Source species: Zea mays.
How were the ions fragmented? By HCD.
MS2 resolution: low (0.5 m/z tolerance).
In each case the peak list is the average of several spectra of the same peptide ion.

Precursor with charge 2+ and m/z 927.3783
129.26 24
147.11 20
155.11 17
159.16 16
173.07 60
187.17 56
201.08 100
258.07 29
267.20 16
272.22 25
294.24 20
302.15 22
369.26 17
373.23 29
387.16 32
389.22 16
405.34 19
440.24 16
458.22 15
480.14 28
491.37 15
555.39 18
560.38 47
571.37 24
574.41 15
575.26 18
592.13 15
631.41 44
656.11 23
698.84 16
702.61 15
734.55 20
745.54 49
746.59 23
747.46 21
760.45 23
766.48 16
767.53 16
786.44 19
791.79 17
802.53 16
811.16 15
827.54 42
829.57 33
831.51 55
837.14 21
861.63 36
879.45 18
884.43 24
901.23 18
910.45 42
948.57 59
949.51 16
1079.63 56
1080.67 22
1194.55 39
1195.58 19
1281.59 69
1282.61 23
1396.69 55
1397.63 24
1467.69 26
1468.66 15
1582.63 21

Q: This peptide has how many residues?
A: 17 residues.

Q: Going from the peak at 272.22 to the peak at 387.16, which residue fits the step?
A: Subtraction gives 114.94, which matches the residue mass of aspartate (D) (115.03).

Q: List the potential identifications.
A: AEADADSDMSTEAHEFK
Est. probability: 0.99

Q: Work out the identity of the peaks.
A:
b(2)	201.08
y(11)	1281.59
a(2)	173.07
y(8)	948.57
y(9)	1079.63
y(12)	1396.69
y(4)	560.38
y(5)	631.41
y(15)++	827.54
y(10)	1194.55
y(7)	861.63
b(4)	387.16
y(13)	1467.69
b(3)	272.22
y(1)-H2O	129.26
y(12) iso1	1397.63
y(6)	760.45
y(11) iso1	1282.61
y(9) iso1	1080.67
y(14)	1582.63
y(2)	294.24
y(1)	147.11
y(13)++	734.55
y(10) iso1	1195.58
y(3)-H2O	405.34
b(6)-H2O	555.39
b(4)-H2O	369.26
y(12)++	698.84
y(8) iso1	949.51
b(5)-H2O	440.24
y(13) iso1	1468.66
b(5)	458.22

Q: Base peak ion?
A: Identity of m/z 201.08: b(2) - the first 2 residues (AE), charge 1+.

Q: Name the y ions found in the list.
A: y1, y2, y4, y5, y6, y7, y8, y9, y10, y11, y12, y13, y14 and y15.

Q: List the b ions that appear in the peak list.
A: b2, b3, b4 and b5.